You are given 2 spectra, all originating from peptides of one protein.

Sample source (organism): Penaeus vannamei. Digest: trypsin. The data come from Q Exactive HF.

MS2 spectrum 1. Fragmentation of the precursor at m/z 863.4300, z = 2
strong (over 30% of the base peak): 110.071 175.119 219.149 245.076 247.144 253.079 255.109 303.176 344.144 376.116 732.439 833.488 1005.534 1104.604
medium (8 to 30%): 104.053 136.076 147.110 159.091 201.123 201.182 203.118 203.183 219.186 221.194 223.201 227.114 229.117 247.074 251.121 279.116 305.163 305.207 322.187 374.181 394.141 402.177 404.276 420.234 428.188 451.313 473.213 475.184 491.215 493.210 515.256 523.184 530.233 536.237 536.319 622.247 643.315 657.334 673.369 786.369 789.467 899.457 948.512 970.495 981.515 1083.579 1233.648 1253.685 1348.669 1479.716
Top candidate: VFMDEVGDTPVTIFR (confidence 99%)
Matched peaks:
175.119: y1 +R
322.187: y2 +F
536.319: y4 +TI
732.439: y6 +PV
833.488: y7 +T
948.512: y8 +D
1005.534: y9 +G
1104.604: y10 +V
1233.648: y11 +E
1348.669: y12 +D
1479.716: y13 +M
247.144: b2 +VF
493.210: b4 +MD
622.247: b5 +E
305.163: y2-NH3
219.149: a2
201.123: int VT
229.117: int EV
245.076: int DE
247.074: int MD
251.121: int FM-CO
279.116: int FM
344.144: int DEV
376.116: int MDE
394.141: int FMD
475.184: int MDEV
523.184: int FMDE
104.053: immonium M

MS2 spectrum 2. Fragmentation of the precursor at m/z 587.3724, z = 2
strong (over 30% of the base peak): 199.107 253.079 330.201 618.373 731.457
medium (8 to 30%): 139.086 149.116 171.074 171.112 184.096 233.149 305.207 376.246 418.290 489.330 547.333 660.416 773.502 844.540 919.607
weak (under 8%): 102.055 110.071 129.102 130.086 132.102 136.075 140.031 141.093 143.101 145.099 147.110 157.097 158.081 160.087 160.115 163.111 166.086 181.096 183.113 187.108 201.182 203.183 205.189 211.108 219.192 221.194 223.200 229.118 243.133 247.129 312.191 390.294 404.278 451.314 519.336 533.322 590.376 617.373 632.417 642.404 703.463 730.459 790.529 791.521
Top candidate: (+304.21)-AIEILPTL (confidence 99%)
Matched peaks:
132.102: y1 +L
233.149: y2 +T
330.201: y3 +P
376.246: b1 +(+304.21)-A
489.330: b2 +I
618.373: b3 +E
731.457: b4 +I
844.540: b5 +L
312.191: y3-H2O
590.376: a3
703.463: a4
102.055: immonium E

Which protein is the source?
T-complex protein 1 subunit theta (C7M84_009137, A0A3R7QPD2).

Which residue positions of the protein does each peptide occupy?
AIEILPTL (139-146), VFMDEVGDTPVTIFR (350-364).

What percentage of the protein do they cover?
The protein has 546 residues and they cover 23 of them (4%).